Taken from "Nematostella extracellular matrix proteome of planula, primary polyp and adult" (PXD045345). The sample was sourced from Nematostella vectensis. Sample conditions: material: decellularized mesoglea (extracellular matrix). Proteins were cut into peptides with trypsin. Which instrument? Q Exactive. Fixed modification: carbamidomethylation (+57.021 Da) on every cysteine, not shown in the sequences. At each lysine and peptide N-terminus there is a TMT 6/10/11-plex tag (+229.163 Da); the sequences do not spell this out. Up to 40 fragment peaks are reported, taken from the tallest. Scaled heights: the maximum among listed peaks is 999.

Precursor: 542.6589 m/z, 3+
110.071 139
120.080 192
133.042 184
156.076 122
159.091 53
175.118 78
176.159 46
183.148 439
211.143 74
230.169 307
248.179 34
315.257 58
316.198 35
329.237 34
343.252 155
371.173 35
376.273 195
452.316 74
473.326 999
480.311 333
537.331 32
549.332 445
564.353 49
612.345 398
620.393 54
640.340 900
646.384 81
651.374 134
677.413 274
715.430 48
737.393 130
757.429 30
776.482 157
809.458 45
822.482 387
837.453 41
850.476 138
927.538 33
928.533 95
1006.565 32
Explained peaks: 110.071 (imm H), 120.080 (imm F), 133.042 (imm C(cam)), 183.148 (internal PI-CO), 211.143 (internal PI), 230.169 (cleaved tag), 315.257 (a1), 343.252 (b1), 371.173 (internal CPI), 376.273 (y1), 452.316 (a2), 473.326 (y2), 480.311 (b2), 612.345 (a3), 620.393 (y3), 640.340 (b3), 677.413 (y4), 737.393 (b4), 776.482 (y5), 822.482 (a5), 850.476 (b5), 1006.565 (b7)
Peptide: IHCPIVGFPK, probability 0.99
Modified residues: only the fixed ones; Elemental formula: C71[13C]8H126N16[15N]2O16S; Precursor error: +1.2 ppm; Share of listed intensity explained: 80%; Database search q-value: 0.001; Observed mass: 1624.955 Da